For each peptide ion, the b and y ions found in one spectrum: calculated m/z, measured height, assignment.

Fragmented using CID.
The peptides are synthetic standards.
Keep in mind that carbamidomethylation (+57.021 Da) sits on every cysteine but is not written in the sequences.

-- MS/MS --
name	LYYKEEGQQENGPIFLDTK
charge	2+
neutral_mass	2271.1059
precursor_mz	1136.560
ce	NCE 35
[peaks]
363.187[11] <y3>
440.218[6] <b3>
476.271[22] <y4>
567.295[1] <y10(2+)>
568.313[6] <b4>
570.272[1] <b9(2+)>
623.340[72] <y5>
631.325[1] <y11(2+)>
695.354[1] <y12(2+)>
697.356[26] <b5>
720.326[1] <b12(2+)>
736.424[6] <y6>
768.852[2] <b13(2+)>
788.386[1] <y14(2+)>
826.398[50] <b6>
833.477[38] <y7>
852.907[1] <y15(2+)>
883.420[14] <b7>
890.498[88] <y8>
898.928[7] <b15(2+)>
916.955[56] <y16(2+)>
955.470[7] <b16(2+)>
998.487[96] <y17(2+)>
1004.541[89] <y9>
1011.478[40] <b8>
1012.984[41] <b17(2+)>
1080.018[17] <y18(2+)>
1133.584[1] <y10>
1139.537[6] <b9>
1261.642[30] <y11>
1268.579[42] <b10>
1382.622[52] <b11>
1389.701[10] <y12>
1439.644[22] <b12>
1446.722[100] <y13>
1536.697[3] <b13>
1575.765[55] <y14>
1649.781[62] <b14>
1704.807[51] <y15>
1796.849[29] <b15>
1832.902[5] <y16>
1909.933[33] <b16>
1995.966[2] <y17>

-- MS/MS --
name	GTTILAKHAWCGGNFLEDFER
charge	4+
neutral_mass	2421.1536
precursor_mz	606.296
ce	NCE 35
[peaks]
175.119[1] <y1>
226.119[1] <y3(2+)>
260.124[1] <b3>
283.632[1] <y4(2+)>
298.512[1] <b9(3+)>
304.162[3] <y2>
343.216[1] <b7(2+)>
348.153[3] <y5(2+)>
373.208[1] <b4>
404.695[5] <y6(2+)>
411.745[1] <b8(2+)>
447.264[1] <b9(2+)>
451.230[5] <y3>
478.230[4] <y7(2+)>
486.292[1] <b5>
535.251[1] <y8(2+)>
538.933[22] <b15(3+)>
557.329[1] <b6>
563.762[2] <y9(2+)>
566.257[21] <y4>
576.628[24] <b16(3+)>
592.273[2] <y10(2+)>
619.642[1] <b17(3+)>
620.319[3] <b11(2+)>
622.618[1] <y15(3+)>
646.297[1] <y16(3+)>
672.288[1] <y11(2+)>
677.340[5] <b13(2+)>
683.992[1] <y17(3+)>
685.424[1] <b7>
695.299[52] <y5>
721.686[1] <y18(3+)>
734.362[20] <b14(2+)>
750.021[1] <b20(3+)>
755.369[1] <y19(3+)>
765.328[1] <y12(2+)>
800.846[2] <y13(2+)>
807.896[100] <b15(2+)>
808.384[100] <y6>
822.483[1] <b8>
864.438[16] <b16(2+)>
893.520[1] <b9>
928.959[1] <b17(2+)>
933.423[1] <y15(2+)>
955.452[1] <y7>
1025.484[1] <y17(2+)>
1060.007[1] <b19(2+)>
1069.495[1] <y8>
1079.600[1] <b10>
1082.026[1] <y18(2+)>
1124.528[1] <b20(2+)>
1126.516[1] <y9>
1132.549[1] <y19(2+)>
1296.652[1] <b12>

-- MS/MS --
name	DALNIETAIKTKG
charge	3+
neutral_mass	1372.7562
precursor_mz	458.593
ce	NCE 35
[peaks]
153.095[1] <y3(2+)>
187.071[16] <b2>
204.134[2] <y2>
217.142[1] <y4(2+)>
273.684[1] <y5(2+)>
300.155[12] <b3>
305.182[1] <y3>
309.203[2] <y6(2+)>
359.727[4] <y7(2+)>
414.198[6] <b4>
424.248[30] <y8(2+)>
433.277[3] <y4>
480.790[16] <y9(2+)>
527.282[4] <b5>
535.298[1] <b10(2+)>
537.811[76] <y10(2+)>
546.361[1] <y5>
585.822[5] <b11(2+)>
594.353[100] <y11(2+)>
617.398[2] <y6>
629.872[1] <y12(2+)>
649.869[1] <b12(2+)>
656.325[1] <b6>
718.446[1] <y7>
757.373[1] <b7>
828.410[1] <b8>
847.488[1] <y8>
960.572[1] <y9>
1074.615[1] <y10>